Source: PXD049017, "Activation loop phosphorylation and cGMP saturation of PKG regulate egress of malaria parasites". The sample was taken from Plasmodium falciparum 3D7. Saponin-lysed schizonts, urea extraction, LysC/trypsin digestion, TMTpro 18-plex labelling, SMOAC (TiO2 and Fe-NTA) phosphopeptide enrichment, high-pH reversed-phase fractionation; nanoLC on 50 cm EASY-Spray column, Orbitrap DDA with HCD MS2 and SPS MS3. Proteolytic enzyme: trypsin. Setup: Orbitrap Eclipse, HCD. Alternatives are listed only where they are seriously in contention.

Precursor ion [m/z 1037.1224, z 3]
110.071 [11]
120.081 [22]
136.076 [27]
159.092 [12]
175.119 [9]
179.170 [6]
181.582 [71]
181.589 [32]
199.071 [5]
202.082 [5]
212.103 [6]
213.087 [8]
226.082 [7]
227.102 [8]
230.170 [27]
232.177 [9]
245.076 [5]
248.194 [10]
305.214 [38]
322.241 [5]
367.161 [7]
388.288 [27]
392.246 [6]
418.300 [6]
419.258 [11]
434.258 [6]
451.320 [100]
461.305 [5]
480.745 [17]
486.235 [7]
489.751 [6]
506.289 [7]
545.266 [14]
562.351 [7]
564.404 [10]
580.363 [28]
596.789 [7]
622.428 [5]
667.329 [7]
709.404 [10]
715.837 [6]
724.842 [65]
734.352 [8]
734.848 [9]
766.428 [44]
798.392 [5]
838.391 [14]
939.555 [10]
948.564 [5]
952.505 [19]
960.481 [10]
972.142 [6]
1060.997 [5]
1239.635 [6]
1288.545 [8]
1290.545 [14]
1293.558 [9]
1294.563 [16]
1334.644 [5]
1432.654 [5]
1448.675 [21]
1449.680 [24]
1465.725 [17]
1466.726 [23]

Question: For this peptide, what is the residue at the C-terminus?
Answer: Lysine (K).

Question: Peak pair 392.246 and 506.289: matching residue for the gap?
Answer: Gap 114.043: asparagine (N), residue mass 114.043.

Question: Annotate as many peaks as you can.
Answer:
y1 +K(tmtpro) 451.320
y2 +E 580.363
y3 +E 709.404
y4 +G 766.428
y5 +W 952.505
b1 +(tmtpro)-S 392.246
b2 +N 506.289
y2-H2O 562.351
y8-H3PO4 1239.635
y10-H3PO4 1465.725
b6-H3PO4 960.481
b6-H3PO4++ 480.745
b7-H3PO4++ 545.266
b9-H3PO4++ 667.329
b10-H3PO4 1448.675
b10-H3PO4++ 724.842
internal DP 213.087
internal PE 227.102
internal DE 245.076
imm. F 120.081
imm. W 159.092
tag ion 305.214
b10-H3PO4 iso1 1449.680
y10-H3PO4 iso1 1466.726

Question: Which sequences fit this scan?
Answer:
1. (tmtpro)-SNS(ph)RNDEMLDPEAS(ph)FWGEEK(tmtpro), 0.98

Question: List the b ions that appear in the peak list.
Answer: b1 and b2.

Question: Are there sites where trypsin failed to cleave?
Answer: 1, after R4.

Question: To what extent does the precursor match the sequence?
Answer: The calculated value is m/z 1037.1217, and the resulting error is +0.6 ppm.